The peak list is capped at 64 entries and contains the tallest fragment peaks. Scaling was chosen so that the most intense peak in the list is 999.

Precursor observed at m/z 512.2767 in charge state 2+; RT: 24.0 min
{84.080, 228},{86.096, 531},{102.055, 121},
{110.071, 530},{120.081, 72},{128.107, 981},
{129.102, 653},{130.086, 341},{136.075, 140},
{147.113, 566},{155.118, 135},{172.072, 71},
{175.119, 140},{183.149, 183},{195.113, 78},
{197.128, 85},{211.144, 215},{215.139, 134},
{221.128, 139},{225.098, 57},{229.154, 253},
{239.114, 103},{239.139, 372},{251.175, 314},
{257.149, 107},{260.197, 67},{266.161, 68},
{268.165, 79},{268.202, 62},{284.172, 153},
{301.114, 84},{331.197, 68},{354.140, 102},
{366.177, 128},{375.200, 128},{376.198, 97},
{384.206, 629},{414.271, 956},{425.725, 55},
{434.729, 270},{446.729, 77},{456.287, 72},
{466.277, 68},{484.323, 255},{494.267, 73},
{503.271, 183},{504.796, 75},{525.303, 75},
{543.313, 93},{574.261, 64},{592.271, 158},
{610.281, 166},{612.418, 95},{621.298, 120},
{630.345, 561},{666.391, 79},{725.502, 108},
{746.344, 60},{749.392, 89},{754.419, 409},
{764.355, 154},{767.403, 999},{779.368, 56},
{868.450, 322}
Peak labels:
147.113 → y1
260.197 → y2
414.271 → y4
543.313 → y5
630.345 → y6
767.403 → y7
384.206 → y7^2
868.450 → y8
434.729 → y8^2
257.149 → b2
610.281 → b5
764.355 → b7
129.102 → y1-H2O
130.086 → y1-NH3
525.303 → y5-H2O
749.392 → y7-H2O
375.200 → y7-H2O^2
425.725 → y8-H2O^2
239.139 → b2-H2O
376.198 → b3-H2O
592.271 → b5-H2O
746.344 → b7-H2O
128.107 → a1
229.154 → a2
503.271 → precursor-H2O^2
225.098 → int. HS
239.114 → int. TH
268.165 → int. PGI
354.140 → int. HSE
84.080 → K-NH3 immonium
86.096 → L/I immonium
102.055 → E immonium
110.071 → H immonium
Peptide candidates:
- (ac)-ITHSEPGIK [0.90]
Mods: acetylation on the N-terminus; Molecular formula: C45H74N12O15; Calculated mass: 1022.5397 Da; Share of listed intensity explained: 73%; Taxon: Prevotella intermedia

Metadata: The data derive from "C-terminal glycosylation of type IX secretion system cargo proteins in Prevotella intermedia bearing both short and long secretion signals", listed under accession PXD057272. Source species: Prevotella intermedia ATCC 25611 = DSM 20706. Recorded for this sample: strain: ATCC 25611; medium: brain-heart infusion and tryptic soy broth with hemin, vitamin K and cysteine; time: 24 h growth. Protease: trypsin. The instrument was Orbitrap Fusion Lumos.